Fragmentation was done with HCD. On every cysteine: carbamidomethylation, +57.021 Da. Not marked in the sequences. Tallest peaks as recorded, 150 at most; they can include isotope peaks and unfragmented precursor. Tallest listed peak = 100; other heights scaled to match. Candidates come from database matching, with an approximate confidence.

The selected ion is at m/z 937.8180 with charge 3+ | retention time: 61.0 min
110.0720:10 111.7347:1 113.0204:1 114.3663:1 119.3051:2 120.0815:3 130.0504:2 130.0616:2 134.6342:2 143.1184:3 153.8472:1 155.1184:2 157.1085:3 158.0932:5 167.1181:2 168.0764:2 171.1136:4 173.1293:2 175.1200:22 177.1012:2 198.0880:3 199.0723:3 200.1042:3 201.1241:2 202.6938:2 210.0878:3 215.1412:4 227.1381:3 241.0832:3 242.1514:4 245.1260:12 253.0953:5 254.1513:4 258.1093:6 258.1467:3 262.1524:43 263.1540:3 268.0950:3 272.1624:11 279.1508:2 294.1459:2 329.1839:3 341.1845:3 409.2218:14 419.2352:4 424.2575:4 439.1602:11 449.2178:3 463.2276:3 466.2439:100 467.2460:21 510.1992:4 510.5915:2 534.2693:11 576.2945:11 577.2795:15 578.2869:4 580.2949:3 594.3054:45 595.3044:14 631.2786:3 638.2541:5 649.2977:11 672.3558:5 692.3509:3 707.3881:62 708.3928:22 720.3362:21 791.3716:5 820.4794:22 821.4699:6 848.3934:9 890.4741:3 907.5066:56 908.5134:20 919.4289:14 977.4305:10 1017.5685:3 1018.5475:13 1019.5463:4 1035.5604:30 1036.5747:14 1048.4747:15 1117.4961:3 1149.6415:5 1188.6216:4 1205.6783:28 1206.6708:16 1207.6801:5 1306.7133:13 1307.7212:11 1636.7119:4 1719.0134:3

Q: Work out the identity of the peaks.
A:
| m/z | ion |
|---|---|
| 175.1200 | y1 +R |
| 262.1524 | y2 +S |
| 409.2218 | y3 +F |
| 466.2439 | y4 +G |
| 594.3054 | y5 +Q |
| 707.3881 | y6 +L |
| 820.4794 | y7 +L |
| 907.5066 | y8 +S |
| 1035.5604 | y9 +Q |
| 1205.6783 | y11 +GL |
| 1306.7133 | y12 +T |
| 534.2693 | b5 |
| 720.3362 | b7 +AD |
| 791.3716 | b8 +A |
| 919.4289 | b9 +Q |
| 1048.4747 | b10 +E |
| 157.1085 | y1-H2O |
| 158.0932 | y1-NH3 |
| 245.1260 | y2-NH3 |
| 449.2178 | y4-NH3 |
| 576.2945 | y5-H2O |
| 577.2795 | y5-NH3 |
| 890.4741 | y8-NH3 |
| 1018.5475 | y9-NH3 |
| 1117.4961 | b11-H2O |
| 143.1184 | internal-LG-CO |
| 171.1136 | internal-LG |
| 173.1293 | internal-SL-CO |
| 200.1042 | internal-AQ |
| 201.1241 | internal-SL |
| 215.1412 | internal-LT |
| 242.1514 | internal-LQ |
| 253.0953 | internal-HD |
| 254.1513 | internal-GLT-H2O |
| 258.1093 | internal-QE |
| 258.1467 | internal-SLG |
| 272.1624 | internal-GLT |
| 329.1839 | internal-LQS |
| 439.1602 | internal-HDAD |
| 649.2977 | internal-PIHDAD |
| 110.0720 | Imm-H |
| 120.0815 | Imm-F |
| 263.1540 | y2 isotope |
| 467.2460 | y4 isotope |
| 578.2869 | y5-NH3 isotope |
| 595.3044 | y5 isotope |
| 708.3928 | y6 isotope |
| 908.5134 | y8 isotope |
| 1019.5463 | y9-NH3 isotope |
| 1307.7212 | y12 isotope |

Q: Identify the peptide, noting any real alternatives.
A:
1. APIHDADAQESSLGLTGLQSLLQGFSR - almost certain, 98%

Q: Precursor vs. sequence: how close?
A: Calculation gives m/z 937.8139, hence an error of +4.4 ppm.

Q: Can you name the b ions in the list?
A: b5, b7, b8, b9 and b10.

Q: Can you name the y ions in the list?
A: y1, y2, y3, y4, y5, y6, y7, y8, y9, y11 and y12.

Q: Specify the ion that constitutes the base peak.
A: m/z 466.2439 is due to y4, that is, the last 4 residues (GFSR), charge 1+.